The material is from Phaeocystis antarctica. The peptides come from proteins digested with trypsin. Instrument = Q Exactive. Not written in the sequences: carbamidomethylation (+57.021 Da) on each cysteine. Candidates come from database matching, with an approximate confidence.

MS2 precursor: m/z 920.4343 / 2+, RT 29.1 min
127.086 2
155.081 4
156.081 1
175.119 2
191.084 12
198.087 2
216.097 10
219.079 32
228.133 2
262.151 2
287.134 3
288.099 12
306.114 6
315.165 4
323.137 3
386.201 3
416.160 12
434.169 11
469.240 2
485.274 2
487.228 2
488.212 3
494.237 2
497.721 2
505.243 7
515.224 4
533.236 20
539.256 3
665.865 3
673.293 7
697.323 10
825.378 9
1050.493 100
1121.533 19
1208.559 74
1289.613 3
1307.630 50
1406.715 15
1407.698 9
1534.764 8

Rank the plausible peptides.
1) M[Oxidation]ASQVVSAPQGASAGGYSR 0.99

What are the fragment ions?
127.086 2 unknown
155.081 4 b2-CH4SO
156.081 1 unknown
175.119 2 y1
191.084 12 a2
198.087 2 int(SQ-H2O)
216.097 10 int(SQ)
219.079 32 b2
228.133 2 int(QV)
262.151 2 y2
287.134 3 int(ASQ)
288.099 12 b3-H2O
306.114 6 b3
315.165 4 int(SQV)
323.137 3 unknown
386.201 3 int(ASQV)
416.160 12 b4-H2O
434.169 11 b4
469.240 2 b5-CH4SO
485.274 2 unknown
487.228 2 unknown
488.212 3 unknown
494.237 2 unknown
497.721 2 unknown
505.243 7 a5
515.224 4 b5-H2O
533.236 20 b5
539.256 3 y5
665.865 3 unknown
673.293 7 unknown
697.323 10 y7
825.378 9 y9
1050.493 100 y11
1121.533 19 y12
1208.559 74 y13
1289.613 3 y14-H2O
1307.630 50 y14
1406.715 15 y15
1407.698 9 unknown
1534.764 8 y16

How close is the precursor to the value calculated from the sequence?
Error -2.2 ppm vs. calculated m/z 920.4363.